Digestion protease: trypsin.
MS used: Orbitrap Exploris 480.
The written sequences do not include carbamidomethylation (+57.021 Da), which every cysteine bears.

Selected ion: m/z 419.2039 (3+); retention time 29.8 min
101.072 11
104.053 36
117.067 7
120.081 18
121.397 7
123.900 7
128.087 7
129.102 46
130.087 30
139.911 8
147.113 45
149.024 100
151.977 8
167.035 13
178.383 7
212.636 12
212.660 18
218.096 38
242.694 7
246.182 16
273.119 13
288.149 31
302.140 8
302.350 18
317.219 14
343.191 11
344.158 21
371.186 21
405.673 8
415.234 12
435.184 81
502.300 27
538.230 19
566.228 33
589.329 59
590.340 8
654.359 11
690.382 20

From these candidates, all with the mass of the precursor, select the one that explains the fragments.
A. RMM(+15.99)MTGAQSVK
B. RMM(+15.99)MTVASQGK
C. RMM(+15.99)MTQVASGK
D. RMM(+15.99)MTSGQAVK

Option D: RMM(+15.99)MTSGQAVK.

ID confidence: 0.85
Other contenders: RM(+15.99)MMTSGQAVK - 0.10
Fragment matches under the best match: 101.07 (Q immonium); 104.05 (M immonium); 129.10 (y1-H2O); 130.09 (y1-NH3); 147.11 (y1); 218.10 (b3++); 246.18 (y2); 273.12 (int. SGQ); 288.15 (b2); 317.22 (y3); 344.16 (int. SGQA); 371.19 (b3-CH4SO); 435.18 (b3); 502.30 (y5); 538.23 (a4); 566.23 (b4); 589.33 (y6); 690.38 (y7)